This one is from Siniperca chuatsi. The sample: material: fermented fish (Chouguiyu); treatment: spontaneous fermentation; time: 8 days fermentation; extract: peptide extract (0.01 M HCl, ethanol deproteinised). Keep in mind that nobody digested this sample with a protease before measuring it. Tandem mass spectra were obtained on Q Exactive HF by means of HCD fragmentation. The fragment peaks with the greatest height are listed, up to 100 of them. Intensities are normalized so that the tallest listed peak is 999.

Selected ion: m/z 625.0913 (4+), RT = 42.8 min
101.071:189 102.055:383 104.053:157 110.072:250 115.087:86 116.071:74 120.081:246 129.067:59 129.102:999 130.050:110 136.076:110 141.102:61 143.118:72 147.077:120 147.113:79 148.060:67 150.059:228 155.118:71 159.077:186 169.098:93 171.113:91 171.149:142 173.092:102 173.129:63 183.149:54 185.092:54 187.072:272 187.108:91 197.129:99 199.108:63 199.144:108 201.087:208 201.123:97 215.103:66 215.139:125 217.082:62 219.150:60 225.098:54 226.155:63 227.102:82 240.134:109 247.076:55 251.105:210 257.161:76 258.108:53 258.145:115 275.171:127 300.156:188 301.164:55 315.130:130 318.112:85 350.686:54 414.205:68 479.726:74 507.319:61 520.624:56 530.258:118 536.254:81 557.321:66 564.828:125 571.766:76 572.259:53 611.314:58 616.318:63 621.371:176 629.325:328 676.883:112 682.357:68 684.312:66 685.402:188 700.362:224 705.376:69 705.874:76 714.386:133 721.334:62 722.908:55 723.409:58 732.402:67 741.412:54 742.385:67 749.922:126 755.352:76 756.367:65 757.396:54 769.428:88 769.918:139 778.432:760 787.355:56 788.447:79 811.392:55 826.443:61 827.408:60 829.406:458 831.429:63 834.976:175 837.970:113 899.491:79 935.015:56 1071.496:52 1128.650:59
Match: KQADSVAELGEQIDNLQRVKQK (confidence 99%)
Explained intensity: 51%; Cleavages seen: 13 of 21; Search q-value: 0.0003; Stretches of unproven order: K1-Q2, A3-S5, N15-K20
Assigned peaks: 101.071 (imm Q), 102.055 (imm E), 120.081 (b2-H2O(2+)), 129.102 (y1-H2O), 147.113 (y1), 240.134 (b2-NH3), 257.161 (b2), 258.145 (y2-NH3), 275.171 (y2), 300.156 (int VAE), 315.130 (int QAD), 350.686 (b7(2+)), 507.319 (y8(2+)), 530.258 (b5), 564.828 (y9(2+)), 611.314 (b6-H2O), 621.371 (y10(2+)), 629.325 (b6), 676.883 (y11-NH3(2+)), 682.357 (b7-H2O), 685.402 (y11(2+)), 700.362 (b7), 741.412 (y12-NH3(2+)), 749.922 (y12(2+)), 769.428 (y13-H2O(2+)), 769.918 (y13-NH3(2+)), 778.432 (y13(2+)), 811.392 (b8-H2O), 829.406 (b8), 834.976 (y14(2+)), 899.491 (y15(2+)), 935.015 (y16(2+)), 1128.650 (y9)